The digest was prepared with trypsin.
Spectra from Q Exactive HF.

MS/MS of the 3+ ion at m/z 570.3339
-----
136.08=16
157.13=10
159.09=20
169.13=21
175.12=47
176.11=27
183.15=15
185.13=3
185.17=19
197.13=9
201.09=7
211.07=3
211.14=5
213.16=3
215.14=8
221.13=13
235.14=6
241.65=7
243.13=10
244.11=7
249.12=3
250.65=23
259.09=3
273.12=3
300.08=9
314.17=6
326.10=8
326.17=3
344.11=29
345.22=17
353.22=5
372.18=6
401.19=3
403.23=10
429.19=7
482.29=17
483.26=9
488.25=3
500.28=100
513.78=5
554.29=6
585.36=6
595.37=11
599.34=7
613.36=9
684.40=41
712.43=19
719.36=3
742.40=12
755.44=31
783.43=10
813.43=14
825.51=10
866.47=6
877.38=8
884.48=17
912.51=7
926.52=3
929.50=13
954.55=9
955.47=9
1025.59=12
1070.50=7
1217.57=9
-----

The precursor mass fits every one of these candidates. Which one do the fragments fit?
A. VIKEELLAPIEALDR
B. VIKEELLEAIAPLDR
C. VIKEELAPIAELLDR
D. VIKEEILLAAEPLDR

Choice B (VIKEELLEAIAPLDR).

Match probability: 99%
Peak labels:
- int. AI-CO, 157.13
- y1, 175.12
- int. PL-CO, 183.15
- int. AI, 185.13
- a2, 185.17
- int. EA, 201.09
- int. PL, 211.14
- b2, 213.16
- int. EL-CO, 215.14
- int. EL, 243.13
- y4 2+, 250.65
- int. EE, 259.09
- y2-NH3, 273.12
- int. LEA, 314.17
- int. PLD, 326.17
- int. AIAP, 353.22
- int. EEL, 372.18
- y3, 403.23
- y4-NH3, 483.26
- y4, 500.28
- y5-NH3, 554.29
- b5, 599.34
- y6, 684.40
- b6, 712.43
- y7, 755.44
- b7, 825.51
- y8-H2O, 866.47
- y8, 884.48
- b8, 954.55
- b9, 1025.59
Another precursor seems to contribute: FTPVAGYHWFDGDGMIHGLR/4 at m/z 569.77, with b2 249.12, y3 345.22, y5 595.37, y7 783.43, y10 1070.50, y11 1217.57